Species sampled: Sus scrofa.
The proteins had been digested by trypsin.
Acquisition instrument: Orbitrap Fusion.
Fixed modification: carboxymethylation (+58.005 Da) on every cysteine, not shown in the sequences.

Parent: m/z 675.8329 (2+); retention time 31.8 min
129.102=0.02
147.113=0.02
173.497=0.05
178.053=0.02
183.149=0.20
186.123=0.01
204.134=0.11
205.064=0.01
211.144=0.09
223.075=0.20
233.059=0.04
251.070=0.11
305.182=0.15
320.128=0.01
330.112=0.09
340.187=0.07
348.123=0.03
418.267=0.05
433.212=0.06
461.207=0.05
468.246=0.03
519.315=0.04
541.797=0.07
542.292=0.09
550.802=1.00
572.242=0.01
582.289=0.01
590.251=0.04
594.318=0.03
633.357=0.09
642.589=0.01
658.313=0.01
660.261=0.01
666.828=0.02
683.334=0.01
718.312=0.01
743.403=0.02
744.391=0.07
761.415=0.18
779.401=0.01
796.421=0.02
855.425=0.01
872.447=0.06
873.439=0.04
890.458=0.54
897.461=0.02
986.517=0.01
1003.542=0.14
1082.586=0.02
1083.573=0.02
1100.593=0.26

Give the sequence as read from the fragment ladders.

The neutral mass of the precursor (m/z 675.8329, 2+) is 1349.651 Da.

From the C-terminus, the y series, with water plus one proton (19.018) as its origin:
y1 147.113: +128.095 = K
y2 204.134: +57.021 = G
y3 305.182: +101.048 = T
y4 418.267: +113.085 = L/I
y5 519.315: +101.048 = T
y6 633.357: +114.042 = N
y7 761.415: +128.058 = Q
y8 890.458: +129.043 = E
y9 1003.542: +113.084 = L/I
y10 1100.593: +97.051 = P
Gap from the last y ion to MH+: 250.07 = an unresolved gap

b ions in order from the N-terminus, measured from a proton (1.007):
b ion 251.070: +250.063 = an unresolved gap
b ion 348.123: +97.053 = P
b ion 461.207: +113.084 = L/I
b ion 590.251: +129.044 = E
b ion 718.312: +128.061 = Q

Putting the steps together: {250.063}PLEQNTLTGK. This is not a full sequence. Read L as L or I.

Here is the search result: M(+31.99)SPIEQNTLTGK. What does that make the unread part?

250.063 Da is M(+31.99)S, whose residues add up to 250.062.
The peptide's calculated mass is 1349.650 Da.

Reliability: fairly high, 90%
What each peak is:
y10^2 550.802
y8 890.458
y10 1100.593
a2 223.075
int PI-28 183.149
y7 761.415
y3 305.182
y9 1003.542
y2 204.134
b2 251.070
y6 633.357
b3-18 330.112
int PI 211.144
y10-17^2 542.292
y10-18^2 541.797
int PIE 340.187
y7-17 744.391
a4 433.212
y8-18 872.447
b4 461.207
y4 418.267
b5 590.251
y8-17 873.439
b2-18 233.059
y5 519.315
y11^2 594.318
b3 348.123
int PIEQ 468.246
precursor-18^2 666.828
y1-18 129.102
y7-18 743.403
y1 147.113
y10-17 1083.573
y10-18 1082.586
a3 320.128
int PIEQN 582.289
int PIEQNT 683.334
y2-18 186.123
b6 718.312
b5-18 572.242
y9-17 986.517